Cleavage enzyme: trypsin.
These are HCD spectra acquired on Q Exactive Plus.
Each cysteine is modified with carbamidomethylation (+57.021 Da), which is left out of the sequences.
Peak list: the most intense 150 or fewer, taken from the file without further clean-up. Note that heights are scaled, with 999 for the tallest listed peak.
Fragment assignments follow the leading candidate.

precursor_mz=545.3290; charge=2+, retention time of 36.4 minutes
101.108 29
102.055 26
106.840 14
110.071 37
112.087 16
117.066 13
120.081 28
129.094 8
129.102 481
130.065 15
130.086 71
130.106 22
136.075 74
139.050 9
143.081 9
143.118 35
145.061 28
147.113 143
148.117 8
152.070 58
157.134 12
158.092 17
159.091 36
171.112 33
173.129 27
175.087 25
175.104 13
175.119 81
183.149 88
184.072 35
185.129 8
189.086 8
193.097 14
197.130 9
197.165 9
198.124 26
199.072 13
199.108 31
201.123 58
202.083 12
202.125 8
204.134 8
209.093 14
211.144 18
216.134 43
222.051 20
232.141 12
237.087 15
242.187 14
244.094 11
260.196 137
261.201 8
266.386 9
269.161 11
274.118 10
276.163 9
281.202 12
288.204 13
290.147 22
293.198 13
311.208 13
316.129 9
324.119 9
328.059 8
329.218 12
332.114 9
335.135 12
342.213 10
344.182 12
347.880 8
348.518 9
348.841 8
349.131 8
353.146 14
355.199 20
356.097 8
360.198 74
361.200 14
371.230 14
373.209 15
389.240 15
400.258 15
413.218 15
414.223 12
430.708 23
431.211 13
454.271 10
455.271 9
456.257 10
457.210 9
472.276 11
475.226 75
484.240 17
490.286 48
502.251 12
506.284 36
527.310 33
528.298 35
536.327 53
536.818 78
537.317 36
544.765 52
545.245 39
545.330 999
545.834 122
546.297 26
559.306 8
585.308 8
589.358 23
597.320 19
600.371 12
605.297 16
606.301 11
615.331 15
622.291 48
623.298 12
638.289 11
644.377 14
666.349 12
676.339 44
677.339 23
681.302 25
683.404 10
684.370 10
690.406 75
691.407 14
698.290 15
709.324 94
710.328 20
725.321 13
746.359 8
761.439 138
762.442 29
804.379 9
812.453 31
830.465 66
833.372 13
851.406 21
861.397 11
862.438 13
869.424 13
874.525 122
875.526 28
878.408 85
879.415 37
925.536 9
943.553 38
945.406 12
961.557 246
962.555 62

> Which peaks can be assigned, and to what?
101.108 = a1, 102.055 = Imm-E, 129.102 = y1-H2O, 130.086 = y1-NH3, 130.106 = y1-H2O M+1, 147.113 = y1, 148.117 = y1 M+1, 198.124 = b2-H2O, 199.108 = b2-NH3, 216.134 = b2, 242.187 = y2-H2O, 260.196 = y2, 261.201 = y2 M+1, 311.208 = b3-H2O, 329.218 = b3, 342.213 = b7-H2O++, 344.182 = TEL internal, 371.230 = y3-H2O, 373.209 = SIAT internal, 389.240 = y3, 400.258 = b4, 431.211 = TVTE internal, 472.276 = b9++, 490.286 = y4, 536.327 = precursor-H2O++, 536.818 = precursor-NH3++, 537.317 = precursor-NH3++ M+1, 545.330 = precursor++, 545.834 = precursor++ M+1, 589.358 = y5, 600.371 = b6, 683.404 = b7-H2O, 690.406 = y6, 691.407 = y6 M+1, 761.439 = y7, 762.442 = y7 M+1, 812.453 = b8-H2O, 830.465 = b8, 874.525 = y8, 875.526 = y8 M+1, 925.536 = b9-H2O, 943.553 = b9, 961.557 = y9, 962.555 = y9 M+1

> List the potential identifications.
KSIATVTELK (99%)

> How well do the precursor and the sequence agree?
Expected m/z 545.3293; deviation -0.6 ppm.

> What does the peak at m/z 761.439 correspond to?
The ion observed at m/z 761.439 is y7. It represents the last 7 residues (ATVTELK), charge 1+.

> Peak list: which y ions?
y1, y2, y3, y4, y5, y6, y7, y8 and y9.